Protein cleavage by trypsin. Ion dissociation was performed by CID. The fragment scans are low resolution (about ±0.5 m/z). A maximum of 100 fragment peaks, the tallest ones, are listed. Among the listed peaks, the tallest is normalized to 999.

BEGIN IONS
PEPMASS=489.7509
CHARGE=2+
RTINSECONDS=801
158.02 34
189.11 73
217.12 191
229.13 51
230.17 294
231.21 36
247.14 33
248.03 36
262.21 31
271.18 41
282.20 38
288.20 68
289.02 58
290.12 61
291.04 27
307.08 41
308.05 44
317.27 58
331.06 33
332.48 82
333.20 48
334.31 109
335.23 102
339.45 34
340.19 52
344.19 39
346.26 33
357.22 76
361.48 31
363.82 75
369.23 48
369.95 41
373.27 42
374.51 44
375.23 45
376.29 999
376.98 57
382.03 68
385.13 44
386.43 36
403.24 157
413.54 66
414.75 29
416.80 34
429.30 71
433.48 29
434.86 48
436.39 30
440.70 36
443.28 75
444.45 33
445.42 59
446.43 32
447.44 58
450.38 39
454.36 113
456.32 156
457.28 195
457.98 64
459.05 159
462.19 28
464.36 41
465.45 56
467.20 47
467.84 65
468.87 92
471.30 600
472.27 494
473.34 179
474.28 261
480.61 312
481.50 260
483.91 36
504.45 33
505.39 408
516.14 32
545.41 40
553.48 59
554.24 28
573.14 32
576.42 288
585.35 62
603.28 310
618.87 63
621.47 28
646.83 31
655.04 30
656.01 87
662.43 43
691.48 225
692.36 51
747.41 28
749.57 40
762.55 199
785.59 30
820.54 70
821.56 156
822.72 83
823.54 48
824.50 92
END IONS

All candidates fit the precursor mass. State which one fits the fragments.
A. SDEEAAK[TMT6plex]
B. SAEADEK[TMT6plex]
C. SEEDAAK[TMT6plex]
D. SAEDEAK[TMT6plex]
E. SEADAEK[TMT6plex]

E, that is, SEADAEK[TMT6plex]. Looking at matched b and y ions, we get 5 for A, 9 for B, 9 for C, 10 for D and 13 for E.

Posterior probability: 99%
Explained peaks:
a2 189.11
b2 217.12
b3 288.20
y1 376.29
b4 403.24
b5-H2O 456.32
b5 474.28
precursor-H2O(2+) 480.61
y2 505.39
y3 576.42
b6-H2O 585.35
b6 603.28
y4 691.48
y4 isotope 692.36
y5 762.55